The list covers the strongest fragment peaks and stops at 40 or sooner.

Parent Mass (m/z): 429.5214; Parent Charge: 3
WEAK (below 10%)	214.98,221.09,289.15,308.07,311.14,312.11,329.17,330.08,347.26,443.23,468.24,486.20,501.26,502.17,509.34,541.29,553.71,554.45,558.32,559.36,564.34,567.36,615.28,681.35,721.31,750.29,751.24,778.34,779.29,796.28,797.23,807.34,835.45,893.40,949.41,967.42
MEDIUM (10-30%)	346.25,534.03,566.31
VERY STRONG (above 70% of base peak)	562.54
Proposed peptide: YGGGRDDGYGGGR
Match probability: 0.99
Modified residues: none | Precursor error: -0.9 ppm | Bond coverage: 8 of 12 | Precursor neutral mass: 1285.542 Da | Stretches of unproven order: G3-R5, G11-R13
Ion assignments:
* 562.54 = y12^2
* 534.03 = y11^2
* 346.25 = y4
* 566.31 = y6
* 778.34 = b8
* 681.35 = y7
* 796.28 = y8
* 567.36 = y6 13C
* 289.15 = y3
* 797.23 = y8 13C
* 329.17 = y4-NH3
* 221.09 = b2
* 509.34 = y5
* 721.31 = b7

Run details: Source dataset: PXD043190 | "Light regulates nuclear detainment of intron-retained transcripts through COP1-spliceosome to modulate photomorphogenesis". This one is from Arabidopsis thaliana. Sample details: genotype: DCS6 overexpression (YFP tag); treatment: immunoprecipitation bait DCS6 (YFP tag). Digest: trypsin. Instrument: Orbitrap Fusion; fragmentation: HCD. MS2 resolution: low (0.5 m/z tolerance).